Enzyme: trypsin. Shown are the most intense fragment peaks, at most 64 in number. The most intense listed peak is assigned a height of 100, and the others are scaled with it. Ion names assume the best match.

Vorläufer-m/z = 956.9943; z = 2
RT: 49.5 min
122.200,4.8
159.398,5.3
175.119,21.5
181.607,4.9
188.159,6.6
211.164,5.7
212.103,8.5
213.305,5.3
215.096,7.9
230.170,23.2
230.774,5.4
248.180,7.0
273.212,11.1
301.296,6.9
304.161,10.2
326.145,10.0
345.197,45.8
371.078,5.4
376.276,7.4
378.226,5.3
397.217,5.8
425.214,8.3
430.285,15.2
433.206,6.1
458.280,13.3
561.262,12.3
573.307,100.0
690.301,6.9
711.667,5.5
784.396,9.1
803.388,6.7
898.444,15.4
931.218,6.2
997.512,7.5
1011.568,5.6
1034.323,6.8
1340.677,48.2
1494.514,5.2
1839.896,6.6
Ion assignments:
| m/z | ion |
|---|---|
| 175.119 | y1 |
| 212.103 | internal-PN |
| 230.170 | tag ion |
| 304.161 | y2 |
| 326.145 | internal-PNN |
| 345.197 | b1 |
| 425.214 | internal-PNNV |
| 430.285 | a2 |
| 433.206 | y3 |
| 458.280 | b2 |
| 561.262 | y4 |
| 573.307 | b3 |
| 690.301 | y5 |
| 784.396 | b5 |
| 803.388 | y6 |
| 898.444 | b6 |
| 997.512 | b7 |
| 1340.677 | y11 |
Possible peptides: {"[+229.1629]-DLDPNNVIIEQEER": 0.99}
PTMs: a TMT 6/10/11-plex tag on the N-terminus; Elemental formula: C78[13C]4H134N21[15N]O30; Calculated monoisotopic mass: 1911.9741 Da; Explained intensity: 74%; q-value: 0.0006; Protein match: Zinc finger CCHC domain-containing protein 17 (ZCCHC17, Q9NP64); Protein positions: 97-110; Neutral mass: 1911.974 Da